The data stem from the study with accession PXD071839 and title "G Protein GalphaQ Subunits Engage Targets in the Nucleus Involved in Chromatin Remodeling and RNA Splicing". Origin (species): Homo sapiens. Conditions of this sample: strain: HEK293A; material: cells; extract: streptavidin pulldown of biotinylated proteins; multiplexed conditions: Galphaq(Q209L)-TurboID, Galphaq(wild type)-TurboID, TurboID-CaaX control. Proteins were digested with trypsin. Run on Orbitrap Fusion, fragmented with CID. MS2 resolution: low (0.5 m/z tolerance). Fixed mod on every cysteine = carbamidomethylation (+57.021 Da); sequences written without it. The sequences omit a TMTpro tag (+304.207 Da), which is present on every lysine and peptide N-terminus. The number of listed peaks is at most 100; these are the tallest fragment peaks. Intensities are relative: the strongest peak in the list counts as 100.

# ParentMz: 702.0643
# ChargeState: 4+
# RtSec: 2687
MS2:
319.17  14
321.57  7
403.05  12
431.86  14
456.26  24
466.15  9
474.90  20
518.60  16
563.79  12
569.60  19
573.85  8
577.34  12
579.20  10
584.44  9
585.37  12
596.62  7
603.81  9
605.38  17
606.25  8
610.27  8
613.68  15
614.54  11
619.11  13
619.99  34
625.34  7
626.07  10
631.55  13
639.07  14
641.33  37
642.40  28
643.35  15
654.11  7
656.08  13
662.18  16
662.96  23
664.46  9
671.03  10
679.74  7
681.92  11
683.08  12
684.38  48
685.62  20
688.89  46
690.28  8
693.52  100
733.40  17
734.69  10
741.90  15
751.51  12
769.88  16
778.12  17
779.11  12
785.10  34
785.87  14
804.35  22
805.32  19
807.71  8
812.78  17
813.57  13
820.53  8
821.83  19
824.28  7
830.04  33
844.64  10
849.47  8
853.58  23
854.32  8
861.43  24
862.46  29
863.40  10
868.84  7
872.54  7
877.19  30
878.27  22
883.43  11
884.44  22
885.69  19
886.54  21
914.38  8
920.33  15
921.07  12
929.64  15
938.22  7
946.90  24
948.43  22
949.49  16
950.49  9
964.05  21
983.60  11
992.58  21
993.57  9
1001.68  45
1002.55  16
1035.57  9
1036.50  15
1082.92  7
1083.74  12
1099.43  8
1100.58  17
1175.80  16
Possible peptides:
1) SGQSSYGQ[Deamidated]HSSGSSQSSGYGQHGSR | 0.50
2) SGQSSYGQHSSGSSQSSGYGQ[Deamidated]HGSR | 0.20
3) SGQSSYGQHSSGSSQ[Deamidated]SSGYGQHGSR | 0.20
The peaks do not settle the modification site.
Source protein: Filaggrin-2 (FLG2, Q5D862) | Observed mass: 2804.228 Da
Identified fragments (top candidate): y(3) at 319.17 | y(4) at 456.26 | y(5) at 584.44 | y(6) at 641.33 | y(7) at 804.35 | y(8) at 861.43 | y(9) at 948.43 | y(10) at 1035.57 | y(12)++ at 626.07 | y(16)++ at 785.10 | y(17)++ at 853.58 | b(3) at 577.34 | b(4) at 664.46 | b(5) at 751.51 | b(6) at 914.38 | b(8) at 1100.58 | b(10)++ at 662.96 | b(14)++ at 821.83 | b(16)++ at 929.64 | b(18)++ at 1001.68 | b(19)++ at 1082.92 | b(21)++ at 1175.80 | b(22)+++ at 830.04 | y(14)-H2O++ at 688.89 | b(5)-H2O at 733.40 | y(9) isotope at 949.49